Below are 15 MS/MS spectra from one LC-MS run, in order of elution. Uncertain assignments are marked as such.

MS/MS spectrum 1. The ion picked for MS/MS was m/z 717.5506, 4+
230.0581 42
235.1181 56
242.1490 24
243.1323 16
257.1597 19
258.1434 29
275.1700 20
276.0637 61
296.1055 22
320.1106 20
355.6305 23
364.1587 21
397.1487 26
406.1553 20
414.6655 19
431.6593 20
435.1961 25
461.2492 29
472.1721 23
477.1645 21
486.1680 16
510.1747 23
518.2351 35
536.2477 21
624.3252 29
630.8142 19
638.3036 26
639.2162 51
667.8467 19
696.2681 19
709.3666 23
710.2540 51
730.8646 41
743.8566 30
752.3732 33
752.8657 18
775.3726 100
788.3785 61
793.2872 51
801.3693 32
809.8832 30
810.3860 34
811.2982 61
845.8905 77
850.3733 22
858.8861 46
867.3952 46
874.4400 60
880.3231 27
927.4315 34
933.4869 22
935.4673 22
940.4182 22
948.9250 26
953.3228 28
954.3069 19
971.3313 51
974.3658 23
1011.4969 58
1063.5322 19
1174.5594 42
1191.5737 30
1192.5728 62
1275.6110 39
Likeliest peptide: C(cam)DPHEATC(cam)YDDGK(carb)TYHVGEQWQK (prob. 0.85)
Modified residues: carbamidomethylation on C1, carbamidomethylation on C8 and carbamylation on K13 | Share of listed intensity explained: 63% | Precursor neutral mass: 2866.173 Da
Fragment assignments: 775.37 (y6) | 276.06 (b2) | 811.30 (b7) | 874.44 (y7) | 1011.50 (y8) | 235.12 (internal PH) | 710.25 (b6) | 793.29 (b7-H2O) | 971.33 (b8) | 639.22 (b5) | 858.89 (y14-NH3²⁺) | 867.40 (y14²⁺) | 1174.56 (y9) | 1275.61 (y10) | 810.39 (y13²⁺ iso1) | 752.37 (y12²⁺) | 801.37 (y13-NH3²⁺) | 809.88 (y13²⁺) | 743.86 (y12-NH3²⁺) | 461.25 (y3) | 258.14 (y2-NH3) | 953.32 (b8-H2O) | 638.30 (y10²⁺) | 948.93 (y15²⁺) | 397.15 (b7-H2O²⁺) | 435.20 (internal PHEA) | 510.17 (b4) | 355.63 (b6²⁺) | 940.42 (y15-NH3²⁺) | 364.16 (internal PHE) | 477.16 (b8-H2O²⁺) | 536.25 (internal PHEAT) | 275.17 (y2) | 320.11 (b5²⁺) | 406.16 (b7²⁺) | 257.16 (y2-H2O) | 486.17 (b8²⁺)

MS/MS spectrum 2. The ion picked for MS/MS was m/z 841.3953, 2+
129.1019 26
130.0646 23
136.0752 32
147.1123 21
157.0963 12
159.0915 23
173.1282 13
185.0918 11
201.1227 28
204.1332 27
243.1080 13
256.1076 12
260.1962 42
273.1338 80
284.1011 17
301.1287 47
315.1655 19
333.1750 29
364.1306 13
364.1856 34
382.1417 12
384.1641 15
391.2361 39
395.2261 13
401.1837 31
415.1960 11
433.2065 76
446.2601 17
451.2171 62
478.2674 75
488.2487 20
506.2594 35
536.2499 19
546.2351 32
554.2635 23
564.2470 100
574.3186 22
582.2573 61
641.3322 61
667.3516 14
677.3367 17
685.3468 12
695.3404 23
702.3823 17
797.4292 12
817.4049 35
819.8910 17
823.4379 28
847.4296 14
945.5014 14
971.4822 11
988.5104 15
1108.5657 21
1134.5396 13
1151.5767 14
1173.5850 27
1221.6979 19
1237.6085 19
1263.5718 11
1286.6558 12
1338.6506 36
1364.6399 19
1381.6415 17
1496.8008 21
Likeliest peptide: NWTEYK(carb)DQGAIEGK (prob. 0.90)
Modified residues: carbamylation on K6 | Share of listed intensity explained: 34% | Precursor neutral mass: 1680.776 Da
Fragment assignments: 273.13 (a2) | 301.13 (b2) | 817.40 (y8) | 546.24 (b8-NH3²⁺) | 136.08 (imm Y) | 333.18 (y3) | 204.13 (y2) | 129.10 (y1-H2O) | 159.09 (imm W) | 574.32 (y6) | 147.11 (y1) | 1364.64 (y12-NH3) | 315.17 (y3-H2O) | 446.26 (y4) | 284.10 (b2-NH3) | 702.38 (y7) | 1381.64 (y12) | 384.16 (b3-H2O) | 988.51 (y9) | 1151.58 (y10) | 1134.54 (y10-NH3) | 685.35 (y7-NH3) | 1263.57 (y11-NH3) | 971.48 (y9-NH3) | 415.20 (internal K(carb)DQ)

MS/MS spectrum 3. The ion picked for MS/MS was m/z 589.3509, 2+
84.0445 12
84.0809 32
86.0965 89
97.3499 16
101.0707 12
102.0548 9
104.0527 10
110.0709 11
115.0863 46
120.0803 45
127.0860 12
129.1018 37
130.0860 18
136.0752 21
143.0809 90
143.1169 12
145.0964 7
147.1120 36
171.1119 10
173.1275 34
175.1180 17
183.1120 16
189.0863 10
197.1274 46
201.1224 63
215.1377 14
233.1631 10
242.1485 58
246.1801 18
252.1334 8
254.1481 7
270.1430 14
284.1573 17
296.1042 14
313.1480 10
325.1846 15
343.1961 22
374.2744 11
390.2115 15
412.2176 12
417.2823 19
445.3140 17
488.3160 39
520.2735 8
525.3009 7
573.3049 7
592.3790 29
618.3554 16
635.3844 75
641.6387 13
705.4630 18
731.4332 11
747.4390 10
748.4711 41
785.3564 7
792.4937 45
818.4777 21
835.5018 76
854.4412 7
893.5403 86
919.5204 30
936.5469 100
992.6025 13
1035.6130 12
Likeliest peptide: AAVTSLFAK(carb)VK (prob. 0.85)
Modified residues: carbamylation on K9 | Share of listed intensity explained: 67% | Precursor neutral mass: 1176.687 Da
Fragment assignments: 936.55 (y8) | 143.08 (b2) | 86.10 (imm L/I) | 835.50 (y7) | 635.38 (y5) | 201.12 (internal VT) | 242.15 (b3) | 115.09 (a2) | 120.08 (imm F) | 748.47 (y6) | 488.32 (y4) | 129.10 (y1-H2O) | 147.11 (y1) | 173.13 (internal VT-CO) | 84.08 (imm K-NH3) | 919.52 (y8-NH3) | 343.20 (b4) | 818.48 (y7-NH3) | 417.28 (y3) | 246.18 (y2) | 130.09 (y1-NH3) | 183.11 (internal VT-H2O) | 618.36 (y5-NH3) | 325.18 (b4-H2O) | 390.21 (internal FAK(carb)) | 412.22 (b5-H2O) | 1035.61 (y9) | 143.12 (internal AV-CO) | 189.09 (internal TS) | 171.11 (internal AV) | 525.30 (b6-H2O)

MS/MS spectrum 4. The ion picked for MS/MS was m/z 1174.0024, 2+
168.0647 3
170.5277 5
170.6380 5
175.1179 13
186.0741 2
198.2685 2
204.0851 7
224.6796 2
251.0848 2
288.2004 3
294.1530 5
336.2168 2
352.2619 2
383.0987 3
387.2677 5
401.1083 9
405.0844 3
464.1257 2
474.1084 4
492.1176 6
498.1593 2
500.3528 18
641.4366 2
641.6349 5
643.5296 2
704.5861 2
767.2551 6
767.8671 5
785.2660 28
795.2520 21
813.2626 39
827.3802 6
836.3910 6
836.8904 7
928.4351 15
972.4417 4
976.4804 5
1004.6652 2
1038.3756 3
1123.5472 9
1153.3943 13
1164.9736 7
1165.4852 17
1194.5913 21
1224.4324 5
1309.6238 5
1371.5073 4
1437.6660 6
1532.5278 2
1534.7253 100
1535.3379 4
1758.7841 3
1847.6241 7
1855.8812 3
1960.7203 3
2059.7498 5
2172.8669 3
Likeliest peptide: C(pyrocam)TC(cam)SPSHPQDAFC(cam)NSDIVIR (prob. 0.75)
Precursor neutral mass: 2345.990 Da
Fragment assignments: 1534.73 (y13) | 813.26 (b7) | 785.27 (a7) | 795.25 (b7-H2O) | 1194.59 (y10) | 500.35 (y4) | 1165.49 (p-NH3²⁺) | 928.44 (y16²⁺) | 1153.39 (b10) | 175.12 (y1) | 1123.55 (y9) | 1164.97 (p-H2O²⁺) | 836.89 (y14²⁺ iso1) | 1847.62 (b16) | 492.12 (b4) | 1437.67 (y12) | 827.38 (y14-H2O²⁺) | 836.39 (y14²⁺) | 1309.62 (y11) | 2059.75 (b18) | 767.87 (y13²⁺) | 1224.43 (b11) | 976.48 (y8) | 387.27 (y3) | 474.11 (b4-H2O) | 1371.51 (b12) | 1758.78 (y15) | 288.20 (y2) | 1855.88 (y16) | 2172.87 (b19) | 1038.38 (b9) | 405.08 (b3) | 1960.72 (b17) | 464.13 (a4)

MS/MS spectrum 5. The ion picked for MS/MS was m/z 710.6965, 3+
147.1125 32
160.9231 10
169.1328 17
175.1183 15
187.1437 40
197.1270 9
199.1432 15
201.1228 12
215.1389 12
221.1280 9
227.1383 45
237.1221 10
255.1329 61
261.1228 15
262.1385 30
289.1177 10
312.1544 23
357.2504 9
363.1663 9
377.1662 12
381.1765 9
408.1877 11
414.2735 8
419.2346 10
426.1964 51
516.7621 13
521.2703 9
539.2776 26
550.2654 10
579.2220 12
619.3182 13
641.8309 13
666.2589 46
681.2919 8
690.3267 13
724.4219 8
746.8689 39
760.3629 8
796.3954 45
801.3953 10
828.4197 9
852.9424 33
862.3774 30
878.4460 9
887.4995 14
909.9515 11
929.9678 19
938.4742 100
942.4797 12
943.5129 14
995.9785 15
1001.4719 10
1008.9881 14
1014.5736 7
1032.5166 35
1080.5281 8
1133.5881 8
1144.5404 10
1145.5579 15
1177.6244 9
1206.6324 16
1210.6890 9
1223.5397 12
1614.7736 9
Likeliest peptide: (+26)-IDGNLVIRPYTPVSSDDDK (prob. 0.70)
Precursor neutral mass: 2129.068 Da
Fragment assignments: 938.47 (y17²⁺) | 255.13 (b2) | 426.20 (b4) | 666.26 (y6) | 796.40 (y14²⁺) | 227.14 (a2) | 746.87 (y13²⁺) | 852.94 (y15²⁺) | 147.11 (y1) | 262.14 (y2) | 862.38 (y8) | 539.28 (b5) | 312.15 (b3) | 929.97 (y17-NH3²⁺) | 169.13 (internal PV-CO) | 995.98 (y18²⁺) | 261.12 (internal PY) | 690.33 (y12²⁺) | 377.17 (y3) | 1223.54 (y11) | 579.22 (y5) | 408.19 (b4-H2O) | 237.12 (b2-H2O) | 521.27 (b5-H2O) | 197.13 (internal PV)

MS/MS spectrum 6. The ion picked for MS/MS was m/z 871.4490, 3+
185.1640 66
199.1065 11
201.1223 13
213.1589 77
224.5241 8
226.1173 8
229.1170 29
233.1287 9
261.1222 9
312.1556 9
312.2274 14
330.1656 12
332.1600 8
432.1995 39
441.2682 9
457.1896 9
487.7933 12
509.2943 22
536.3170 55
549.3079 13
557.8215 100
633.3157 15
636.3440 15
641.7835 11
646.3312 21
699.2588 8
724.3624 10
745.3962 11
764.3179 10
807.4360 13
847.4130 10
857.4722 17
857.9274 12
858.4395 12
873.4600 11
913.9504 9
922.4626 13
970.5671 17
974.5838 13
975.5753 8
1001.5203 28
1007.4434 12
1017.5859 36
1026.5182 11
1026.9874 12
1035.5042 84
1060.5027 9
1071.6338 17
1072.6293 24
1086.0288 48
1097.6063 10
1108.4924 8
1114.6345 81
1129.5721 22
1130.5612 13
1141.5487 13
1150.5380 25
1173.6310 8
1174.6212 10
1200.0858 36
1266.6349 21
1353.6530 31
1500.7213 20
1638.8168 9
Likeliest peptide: LVVETPEETLFSHQGAQVTLPC(cam)R selected as M+1 (prob. 0.99)
Modified residues: carbamidomethylation on C22 | Share of listed intensity explained: 53% | Precursor neutral mass: 2611.325 Da (M+1 peak)
Fragment assignments: 1035.50 (y18²⁺) | 213.16 (b2) | 185.16 (a2) | 1086.03 (y19²⁺) | 432.20 (y3) | 1200.09 (y21²⁺) | 1353.65 (y12) | 229.12 (internal VE) | 1001.52 (y9) | 1150.54 (y20²⁺) | 1129.57 (y10) | 646.33 (y5) | 1266.63 (y11) | 1500.72 (y13) | 312.23 (b3) | 1130.56 (b21-NH3²⁺) | 201.12 (internal VT) | 922.46 (y16²⁺) | 1141.55 (y20-H2O²⁺) | 330.17 (internal VET) | 857.93 (y15²⁺) | 1026.99 (y18-NH3²⁺) | 873.46 (y7) | 199.11 (internal TP) | 745.40 (y6) | 441.27 (b4) | 457.19 (internal ETPE) | 913.95 (y16-NH3²⁺) | 312.16 (internal VET-H2O)

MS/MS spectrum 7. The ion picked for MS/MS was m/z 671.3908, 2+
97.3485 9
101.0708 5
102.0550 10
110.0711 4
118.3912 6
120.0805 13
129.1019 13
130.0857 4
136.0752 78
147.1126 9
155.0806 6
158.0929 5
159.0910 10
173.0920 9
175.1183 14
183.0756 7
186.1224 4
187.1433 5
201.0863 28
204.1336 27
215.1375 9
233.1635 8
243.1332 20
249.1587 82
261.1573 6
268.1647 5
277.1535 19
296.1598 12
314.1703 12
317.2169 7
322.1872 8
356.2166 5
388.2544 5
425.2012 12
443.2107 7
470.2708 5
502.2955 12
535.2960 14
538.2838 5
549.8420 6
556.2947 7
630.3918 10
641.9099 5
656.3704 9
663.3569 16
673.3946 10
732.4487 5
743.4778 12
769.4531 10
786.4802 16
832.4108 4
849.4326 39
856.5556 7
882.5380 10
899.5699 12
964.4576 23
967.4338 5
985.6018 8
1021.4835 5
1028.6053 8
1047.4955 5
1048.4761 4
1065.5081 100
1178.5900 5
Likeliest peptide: EALELLK(carb)NAIGK (prob. 0.90)
Modified residues: carbamylation on K7 | Share of listed intensity explained: 32% | Precursor neutral mass: 1340.767 Da
Fragment assignments: 201.09 (b2) | 204.13 (y2) | 786.48 (y7) | 129.10 (y1-H2O) | 502.30 (y5) | 899.57 (y8) | 425.20 (b4-H2O) | 296.16 (b3-H2O) | 314.17 (b3) | 769.45 (y7-NH3) | 673.39 (y6) | 102.06 (a1) | 882.54 (y8-NH3) | 147.11 (y1) | 173.09 (a2) | 656.37 (y6-NH3) | 1028.61 (y9) | 443.21 (b4) | 556.29 (b5) | 317.22 (y3) | 183.08 (b2-H2O) | 538.28 (b5-H2O) | 356.22 (internal LEL) | 388.25 (y4) | 470.27 (internal LK(carb)NA) | 186.12 (y2-H2O) | 130.09 (y1-NH3)

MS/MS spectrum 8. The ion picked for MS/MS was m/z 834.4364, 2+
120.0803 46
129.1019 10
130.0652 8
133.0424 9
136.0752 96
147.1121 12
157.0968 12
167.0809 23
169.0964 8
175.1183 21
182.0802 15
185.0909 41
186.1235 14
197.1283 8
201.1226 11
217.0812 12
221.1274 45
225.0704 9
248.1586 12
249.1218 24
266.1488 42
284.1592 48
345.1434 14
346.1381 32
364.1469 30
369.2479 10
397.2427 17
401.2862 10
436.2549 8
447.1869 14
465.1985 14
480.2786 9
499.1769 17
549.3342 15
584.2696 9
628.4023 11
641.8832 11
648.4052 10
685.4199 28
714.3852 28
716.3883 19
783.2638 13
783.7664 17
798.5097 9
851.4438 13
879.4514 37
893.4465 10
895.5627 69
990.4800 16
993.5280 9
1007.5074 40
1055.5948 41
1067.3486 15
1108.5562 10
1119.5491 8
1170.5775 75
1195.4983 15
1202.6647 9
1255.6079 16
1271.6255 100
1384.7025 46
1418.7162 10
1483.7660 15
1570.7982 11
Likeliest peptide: PSVLTYQYAEDLIR (prob. 0.99)
Modified residues: none | Share of listed intensity explained: 52% | Precursor neutral mass: 1666.858 Da
Fragment assignments: 1271.63 (y10) | 136.08 (imm Y) | 1170.58 (y9) | 284.16 (b3) | 1384.70 (y11) | 266.15 (b3-H2O) | 185.09 (b2) | 1007.51 (y8) | 879.45 (y7) | 346.14 (internal YAE-H2O) | 364.15 (internal YAE) | 167.08 (b2-H2O) | 175.12 (y1) | 716.39 (y6) | 397.24 (b4) | 990.48 (y8-NH3) | 1483.77 (y12) | 157.10 (a2) | 1570.80 (y13) | 401.29 (y3) | 369.25 (a4) | 480.28 (b5-H2O)

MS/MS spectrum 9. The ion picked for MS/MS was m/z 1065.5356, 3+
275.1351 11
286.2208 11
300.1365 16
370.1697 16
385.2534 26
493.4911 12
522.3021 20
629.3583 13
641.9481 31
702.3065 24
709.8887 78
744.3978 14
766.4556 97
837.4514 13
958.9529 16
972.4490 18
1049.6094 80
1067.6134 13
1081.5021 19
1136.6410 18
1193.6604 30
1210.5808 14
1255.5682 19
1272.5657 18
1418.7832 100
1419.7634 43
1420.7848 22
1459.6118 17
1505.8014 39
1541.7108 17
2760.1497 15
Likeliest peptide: ANNN(deam)IDAQETSIMVSVSPGAGSPSVPGGAVPIR selected as M+1 (prob. 0.35); or AN(deam)NNIDAQETSIMVSVSPGAGSPSVPGGAVPIR selected as M+1 (prob. 0.20); or ANN(deam)NIDAQETSIMVSVSPGAGSPSVPGGAVPIR selected as M+1 (prob. 0.20); or ANNNIDAQ(deam)ETSIMVSVSPGAGSPSVPGGAVPIR selected as M+1 (prob. 0.10)
Precursor neutral mass: 3193.585 Da (M+1 peak)
Fragment assignments (top candidate): 1418.78 (y16) | 766.46 (y8) | 1049.61 (y11) | 709.89 (y16²⁺) | 1505.80 (y17) | 1193.66 (y13) | 385.25 (y3) | 1136.64 (y12) | 1272.57 (b12) | 370.17 (internal PGAGS) | 744.40 (y17-H2O²⁺) | 837.45 (y19-H2O²⁺)

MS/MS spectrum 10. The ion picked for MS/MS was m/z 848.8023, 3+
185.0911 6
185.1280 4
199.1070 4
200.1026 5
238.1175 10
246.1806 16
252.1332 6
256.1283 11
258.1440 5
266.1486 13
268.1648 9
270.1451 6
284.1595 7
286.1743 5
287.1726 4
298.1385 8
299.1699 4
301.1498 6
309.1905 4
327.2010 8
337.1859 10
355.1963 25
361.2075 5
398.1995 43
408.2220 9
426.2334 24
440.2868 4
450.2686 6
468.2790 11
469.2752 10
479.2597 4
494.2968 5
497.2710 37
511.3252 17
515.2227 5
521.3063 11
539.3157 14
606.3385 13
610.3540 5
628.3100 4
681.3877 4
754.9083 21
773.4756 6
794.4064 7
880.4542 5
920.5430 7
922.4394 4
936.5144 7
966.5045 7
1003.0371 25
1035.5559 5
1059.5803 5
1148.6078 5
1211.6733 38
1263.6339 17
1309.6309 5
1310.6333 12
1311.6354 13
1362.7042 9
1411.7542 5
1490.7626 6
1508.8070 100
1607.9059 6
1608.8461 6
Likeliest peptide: APSVALPTAQVPAEPGHFSVLLDVK selected as M+1 (prob. 0.99)
Modified residues: none | Share of listed intensity explained: 77% | Precursor neutral mass: 2543.385 Da (M+1 peak)
Fragment assignments: 1508.81 (y14) | 398.20 (internal PTAQ) | 1211.67 (y11) | 497.27 (internal PTAQV) | 1003.04 (y19²⁺) | 355.20 (b4) | 426.23 (b5) | 754.91 (y14²⁺) | 511.33 (a6) | 246.18 (y2) | 539.32 (b6) | 606.34 (y11²⁺) | 266.15 (internal PSV-H2O) | 256.13 (b3) | 521.31 (b6-H2O) | 468.28 (internal PSVAL) | 238.12 (b3-H2O) | 337.19 (b4-H2O) | 408.22 (b5-H2O) | 268.16 (internal VPA) | 327.20 (a4) | 298.14 (internal PAE) | 936.51 (b10) | 284.16 (internal PSV) | 920.54 (y8) | 185.09 (internal PS) | 270.15 (internal PTA) | 773.48 (y7) | 252.13 (internal PTA-H2O) | 301.15 (internal TAQ) | 258.14 (internal SVA) | 1035.56 (b21²⁺) | 1059.58 (y20²⁺) | 200.10 (internal AQ) | 1411.75 (y13) | 361.21 (y3) | 185.13 (internal AL) | 199.11 (internal PT) | 299.17 (internal AQV)

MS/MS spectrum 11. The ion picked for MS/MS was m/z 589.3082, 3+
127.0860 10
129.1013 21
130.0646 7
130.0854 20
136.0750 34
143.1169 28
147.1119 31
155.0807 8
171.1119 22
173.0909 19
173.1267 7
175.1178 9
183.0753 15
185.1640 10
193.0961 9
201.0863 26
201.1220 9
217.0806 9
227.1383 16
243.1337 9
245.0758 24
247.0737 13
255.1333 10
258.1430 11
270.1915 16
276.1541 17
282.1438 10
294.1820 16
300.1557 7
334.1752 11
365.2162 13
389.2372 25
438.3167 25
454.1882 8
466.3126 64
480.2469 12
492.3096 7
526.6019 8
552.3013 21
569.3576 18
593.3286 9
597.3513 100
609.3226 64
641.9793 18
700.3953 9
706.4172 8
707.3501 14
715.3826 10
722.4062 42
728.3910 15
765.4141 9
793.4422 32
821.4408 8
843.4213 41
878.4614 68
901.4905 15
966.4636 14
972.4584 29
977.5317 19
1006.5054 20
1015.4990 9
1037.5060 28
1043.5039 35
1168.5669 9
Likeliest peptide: RLPVMMDEALGYLEK selected as M+1 (prob. 0.99)
Modified residues: none | Share of listed intensity explained: 71% | Precursor neutral mass: 1764.903 Da (M+1 peak)
Fragment assignments: 597.35 (b5) | 466.31 (b4) | 609.32 (y5) | 722.41 (y6) | 843.42 (b7) | 1043.50 (b9) | 136.08 (imm Y) | 793.44 (y7) | 147.11 (y1) | 972.46 (b8) | 1037.51 (y9) | 143.12 (internal LG-CO) | 201.09 (internal EA) | 438.32 (a4) | 389.24 (y3) | 245.08 (internal DE) | 171.11 (internal LG) | 129.10 (y1-H2O) | 552.30 (y4) | 130.09 (y1-NH3) | 173.09 (internal EA-CO) | 569.36 (a5) | 276.15 (y2) | 270.19 (b2) | 728.39 (b6) | 183.08 (internal EA-H2O) | 247.07 (internal MD) | 334.18 (internal LGY) | 258.14 (y2-H2O) | 127.09 (b2-NH3²⁺) | 700.40 (a6) | 175.12 (b3-H2O²⁺) | 243.13 (internal LE) | 217.08 (internal DE-CO) | 1015.50 (a9)

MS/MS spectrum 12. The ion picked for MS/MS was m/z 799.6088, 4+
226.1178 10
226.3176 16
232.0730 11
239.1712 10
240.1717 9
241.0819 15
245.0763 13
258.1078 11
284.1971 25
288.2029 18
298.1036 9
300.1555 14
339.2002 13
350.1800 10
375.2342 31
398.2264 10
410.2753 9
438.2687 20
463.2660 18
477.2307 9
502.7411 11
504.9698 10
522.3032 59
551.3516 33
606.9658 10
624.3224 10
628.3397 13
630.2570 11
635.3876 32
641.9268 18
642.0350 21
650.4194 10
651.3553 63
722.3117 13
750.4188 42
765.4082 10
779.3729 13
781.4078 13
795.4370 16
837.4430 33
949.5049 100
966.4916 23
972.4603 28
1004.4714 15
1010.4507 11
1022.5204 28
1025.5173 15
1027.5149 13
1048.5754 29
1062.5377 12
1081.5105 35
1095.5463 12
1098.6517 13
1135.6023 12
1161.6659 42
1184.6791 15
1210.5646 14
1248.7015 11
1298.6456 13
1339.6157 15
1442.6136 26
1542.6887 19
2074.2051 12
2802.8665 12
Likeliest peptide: ALVLDC(cam)HYPEDEVGQEEEDESDIFSIR selected as M+1 (prob. 0.98)
Modified residues: carbamidomethylation on C6 | Share of listed intensity explained: 31% | Precursor neutral mass: 3194.406 Da (M+1 peak)
Fragment assignments: 522.30 (y4) | 750.42 (y6) | 1081.51 (y9) | 837.44 (y7) | 635.39 (y5) | 375.23 (y3) | 972.46 (b8) | 1442.61 (b12) | 284.20 (b3) | 966.49 (y8) | 288.20 (y2) | 1339.62 (y11) | 1210.56 (y10)

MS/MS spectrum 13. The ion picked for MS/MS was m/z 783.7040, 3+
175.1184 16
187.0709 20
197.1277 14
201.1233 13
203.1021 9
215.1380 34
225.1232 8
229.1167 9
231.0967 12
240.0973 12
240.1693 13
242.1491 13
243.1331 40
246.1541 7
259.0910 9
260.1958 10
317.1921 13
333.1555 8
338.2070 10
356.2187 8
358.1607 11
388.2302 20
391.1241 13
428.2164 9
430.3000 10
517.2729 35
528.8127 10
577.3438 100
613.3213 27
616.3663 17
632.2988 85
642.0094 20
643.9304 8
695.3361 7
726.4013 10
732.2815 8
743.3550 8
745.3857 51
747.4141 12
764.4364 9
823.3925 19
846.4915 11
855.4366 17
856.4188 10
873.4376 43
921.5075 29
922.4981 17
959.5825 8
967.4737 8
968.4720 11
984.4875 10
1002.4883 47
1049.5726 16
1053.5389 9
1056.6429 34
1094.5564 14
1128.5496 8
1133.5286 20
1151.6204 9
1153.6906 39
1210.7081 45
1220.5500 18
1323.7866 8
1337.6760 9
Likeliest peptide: AAVEELLESGESMEQLDEAAAR selected as M+1 (prob. 0.99)
Modified residues: none | Share of listed intensity explained: 41% | Precursor neutral mass: 2348.090 Da (M+1 peak)
Fragment assignments: 632.30 (y6) | 745.39 (y7) | 1002.49 (y9) | 873.44 (y8) | 517.27 (y5) | 613.32 (b6) | 1133.53 (y10) | 388.23 (y4) | 1220.55 (y11) | 855.44 (b8) | 175.12 (y1) | 317.19 (y3) | 242.15 (b3) | 358.16 (internal VEE) | 856.42 (y8-NH3) | 726.40 (b7) | 338.21 (internal ELL-H2O) | 984.49 (y9-H2O) | 428.22 (y8-H2O²⁺) | 1128.55 (b11) | 356.22 (internal ELL) | 246.15 (y2)

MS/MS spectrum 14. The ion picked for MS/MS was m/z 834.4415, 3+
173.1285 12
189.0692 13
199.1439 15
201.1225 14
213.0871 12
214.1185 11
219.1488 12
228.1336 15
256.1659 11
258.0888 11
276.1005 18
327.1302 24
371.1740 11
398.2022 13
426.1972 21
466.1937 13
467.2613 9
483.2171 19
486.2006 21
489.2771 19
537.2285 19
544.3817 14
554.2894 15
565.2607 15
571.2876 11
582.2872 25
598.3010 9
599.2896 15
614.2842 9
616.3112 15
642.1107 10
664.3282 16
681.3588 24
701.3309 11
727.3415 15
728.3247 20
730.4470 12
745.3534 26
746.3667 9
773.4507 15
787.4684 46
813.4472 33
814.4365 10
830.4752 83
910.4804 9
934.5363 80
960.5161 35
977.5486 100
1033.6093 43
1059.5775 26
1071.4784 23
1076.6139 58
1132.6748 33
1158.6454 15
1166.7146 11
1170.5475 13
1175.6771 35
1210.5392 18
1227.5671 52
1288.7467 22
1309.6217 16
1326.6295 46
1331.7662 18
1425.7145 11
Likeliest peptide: GMSLNLEPDNVGVVVFGNDK(carb)LIK (prob. 0.90)
Modified residues: carbamylation on K20 | Share of listed intensity explained: 68% | Precursor neutral mass: 2500.303 Da
Fragment assignments: 977.55 (y8) | 830.48 (y7) | 1076.61 (y9) | 1227.57 (b12) | 1326.63 (b13) | 960.52 (y8-NH3) | 1175.68 (y10) | 813.45 (y7-NH3) | 1059.58 (y9-NH3) | 745.35 (b7) | 582.29 (internal PDNVGV) | 327.13 (internal PDN) | 1071.48 (b10) | 486.20 (b5-NH3) | 426.20 (internal PDNV) | 728.32 (b7-NH3) | 483.22 (internal PDNVG) | 489.28 (y8²⁺) | 1331.77 (y12) | 1210.54 (b12-NH3) | 276.10 (b3) | 1309.62 (b13-NH3) | 228.13 (internal LN) | 599.29 (b6-NH3) | 616.31 (b6) | 773.45 (y6) | 1158.65 (y10-NH3) | 727.34 (b7-H2O) | 199.14 (internal VV) | 544.38 (y4) | 201.12 (internal SL) | 1170.55 (b11) | 189.07 (b2) | 173.13 (internal SL-CO) | 213.09 (internal PD) | 214.12 (internal NV) | 371.17 (b4-H2O) | 1425.71 (b14) | 256.17 (internal VGV) | 258.09 (b3-H2O) | 598.30 (b6-H2O)

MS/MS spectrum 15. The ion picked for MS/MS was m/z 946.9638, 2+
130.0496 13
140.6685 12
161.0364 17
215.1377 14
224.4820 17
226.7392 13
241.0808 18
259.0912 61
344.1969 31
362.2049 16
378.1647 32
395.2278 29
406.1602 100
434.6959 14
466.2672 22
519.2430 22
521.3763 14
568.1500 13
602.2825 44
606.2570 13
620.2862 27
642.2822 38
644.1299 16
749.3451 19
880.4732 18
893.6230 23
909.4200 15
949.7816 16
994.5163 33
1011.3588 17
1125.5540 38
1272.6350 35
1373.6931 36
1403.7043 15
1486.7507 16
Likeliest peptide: EIFEQ(deam)PESVVNTMRGR (prob. 0.20); or EIFEQPESVVN(deam)TMRGR (prob. 0.15); or EIFEQPESVVNTMRGR selected as M+1 (prob. 0.10)
The 1 Da shift has two readings: isotope or deamidation.
Precursor neutral mass: 1891.913 Da
Fragment assignments (top candidate): 519.24 (b4) | 362.20 (a3) | 215.14 (a2)

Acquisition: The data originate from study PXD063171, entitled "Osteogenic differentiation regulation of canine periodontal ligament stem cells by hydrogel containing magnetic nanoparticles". The sample was prepared from Canis lupus lupus. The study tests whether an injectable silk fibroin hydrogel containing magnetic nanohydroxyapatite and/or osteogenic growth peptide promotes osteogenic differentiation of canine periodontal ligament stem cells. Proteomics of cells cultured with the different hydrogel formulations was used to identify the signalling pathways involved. The sample: material: periodontal ligament stem cells. Enzyme used for proteolysis: trypsin. Acquired on Q Exactive.